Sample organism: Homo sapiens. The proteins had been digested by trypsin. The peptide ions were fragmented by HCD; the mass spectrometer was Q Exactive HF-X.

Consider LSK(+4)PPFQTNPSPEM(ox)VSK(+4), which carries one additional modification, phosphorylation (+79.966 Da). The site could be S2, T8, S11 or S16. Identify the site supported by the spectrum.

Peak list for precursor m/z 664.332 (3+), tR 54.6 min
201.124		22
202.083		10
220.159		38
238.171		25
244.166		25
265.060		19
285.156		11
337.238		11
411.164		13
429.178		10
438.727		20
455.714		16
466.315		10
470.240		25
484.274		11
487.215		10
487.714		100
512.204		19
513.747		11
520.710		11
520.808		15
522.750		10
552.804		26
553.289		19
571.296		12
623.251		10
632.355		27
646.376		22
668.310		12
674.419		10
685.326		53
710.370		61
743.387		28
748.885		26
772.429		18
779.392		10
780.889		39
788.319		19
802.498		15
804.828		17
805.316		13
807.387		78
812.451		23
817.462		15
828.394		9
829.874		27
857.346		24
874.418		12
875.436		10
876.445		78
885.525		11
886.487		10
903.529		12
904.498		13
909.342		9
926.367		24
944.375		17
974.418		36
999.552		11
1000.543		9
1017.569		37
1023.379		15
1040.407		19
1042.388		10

y8^2 at 487.714, y8 at 974.418 and b9 at 1017.569 can be explained by S11 but not by T8. With the modification on S11 there is a fit to y2 at 238.171, y4 at 484.274 and y6 at 710.370; with it on S16 there is not. The assignment to S11 agrees with y8^2 at 487.714, y8 at 974.418 and b9 at 1017.569, while the assignment to S2 does not. The location is S11: LSK(+4)PPFQTNPS(ph)PEM(ox)VSK(+4).

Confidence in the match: 99%
Interpreted peaks:
201.124	b2
220.159	y2-18
238.171	y2
265.060	int PS(ph)
337.238	y3
438.727	y8-98^2
455.714	y8-64^2
470.240	int PPFQ
484.274	y4
487.714	y8^2
646.376	y6-64
674.419	b6
685.326	int PPFQTN
710.370	y6
779.392	y7-98
780.889	y14-98^2
829.874	y14^2
876.445	y8-98
903.529	b8
974.418	y8
999.552	b9-18
1000.543	b9-17
1017.569	b9